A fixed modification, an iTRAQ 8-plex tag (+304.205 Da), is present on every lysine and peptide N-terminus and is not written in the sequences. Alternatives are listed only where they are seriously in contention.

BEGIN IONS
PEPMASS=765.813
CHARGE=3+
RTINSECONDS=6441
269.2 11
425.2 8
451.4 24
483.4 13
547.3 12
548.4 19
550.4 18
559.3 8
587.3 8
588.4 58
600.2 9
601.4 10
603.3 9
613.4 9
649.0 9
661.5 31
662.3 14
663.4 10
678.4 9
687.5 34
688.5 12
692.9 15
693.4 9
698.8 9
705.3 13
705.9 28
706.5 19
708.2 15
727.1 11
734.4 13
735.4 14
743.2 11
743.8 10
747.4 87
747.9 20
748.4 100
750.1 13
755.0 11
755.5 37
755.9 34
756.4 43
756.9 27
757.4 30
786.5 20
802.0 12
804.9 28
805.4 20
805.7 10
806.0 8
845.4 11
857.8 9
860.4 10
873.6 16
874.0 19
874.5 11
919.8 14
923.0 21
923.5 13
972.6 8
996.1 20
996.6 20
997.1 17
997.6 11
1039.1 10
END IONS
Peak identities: 755.5 [b(8)^2], 687.5 [y(3)], 804.9 [b(9)^2], 705.9 [b(7)^2], 451.4 [y(1)], 923.0 [b(11)^2], 786.5 [y(4)], 550.4 [y(2)], 873.6 [b(10)^2], 483.4 [b(3)^2], 688.5 [y(3) M+1], 613.4 [b(5)^2], 649.0 [b(6)^2]
Top candidate: KLDLFANVVHVK [99%]
Chemical formula: C86[13C]21H179N26[15N]3O25; Calculated monoisotopic mass: 2294.4243 Da; Explained intensity: 22%; Cleavages seen: 8 of 11; Organism: Homo sapiens; Neutral mass: 2294.417 Da; Order not shown by the fragments: K1-D3, L4-F5

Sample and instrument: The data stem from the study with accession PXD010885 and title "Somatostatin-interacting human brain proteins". This sample is of Homo sapiens origin. Affinity capture interactome study identifying human brain proteins that bind somatostatin. Biotinylated SST28, SST14 and a truncated control peptide (SST14Δ7–10) were used as baits on streptavidin beads with frontal lobe extracts from three non-dementia brains; eluates were iTRAQ 8-plex labelled and pooled for relative quantitation. Sample conditions: material: brain frontal lobe extract; clinical group: non-dementia postmortem; extract: streptavidin affinity capture eluate with biotinylated somatostatin peptide baits; mixed baits: SST28, SST14, SST14Δ7–10 control. Protein digestion was performed with trypsin. MS instrument: Orbitrap Fusion ETD | fragmentation: CID. Expect fragment mass errors of up to 0.5 m/z.